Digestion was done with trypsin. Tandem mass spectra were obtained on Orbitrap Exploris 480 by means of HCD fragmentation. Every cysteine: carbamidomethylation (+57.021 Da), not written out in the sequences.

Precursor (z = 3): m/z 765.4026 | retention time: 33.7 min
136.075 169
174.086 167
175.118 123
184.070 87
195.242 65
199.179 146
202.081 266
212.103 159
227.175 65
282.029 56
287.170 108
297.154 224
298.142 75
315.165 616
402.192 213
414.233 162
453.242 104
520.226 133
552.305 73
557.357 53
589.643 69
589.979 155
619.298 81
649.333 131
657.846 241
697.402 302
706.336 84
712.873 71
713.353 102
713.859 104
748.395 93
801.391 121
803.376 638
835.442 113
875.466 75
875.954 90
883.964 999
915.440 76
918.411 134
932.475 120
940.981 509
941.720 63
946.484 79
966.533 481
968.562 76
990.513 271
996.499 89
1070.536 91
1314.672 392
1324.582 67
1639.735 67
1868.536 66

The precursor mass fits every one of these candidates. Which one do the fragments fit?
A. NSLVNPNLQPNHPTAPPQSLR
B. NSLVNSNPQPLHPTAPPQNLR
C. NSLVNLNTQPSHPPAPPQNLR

A, sequence NSLVNPNLQPNHPTAPPQSLR. Matching b and y ions: 14 for A, 7 for B and 7 for C.

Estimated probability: 0.99
Annotation: 175.12 -> y1, 697.40 -> y6, 966.53 -> y9, 552.31 -> y10^2, 1314.67 -> y12, 657.85 -> y12^2, 835.44 -> y15^2, 883.96 -> y16^2, 940.98 -> y17^2, 990.51 -> y18^2, 202.08 -> b2, 315.17 -> b3, 414.23 -> b4, 713.35 -> b13^2, 649.33 -> y12-NH3^2, 712.87 -> y13-H2O^2, 875.47 -> y16-NH3^2, 932.48 -> y17-NH3^2, 184.07 -> b2-H2O, 297.15 -> b3-H2O, 298.14 -> b3-NH3, 174.09 -> a2, 287.17 -> a3, 212.10 -> NP internal, 453.24 -> PNLQ internal, 713.86 -> b13^2 iso1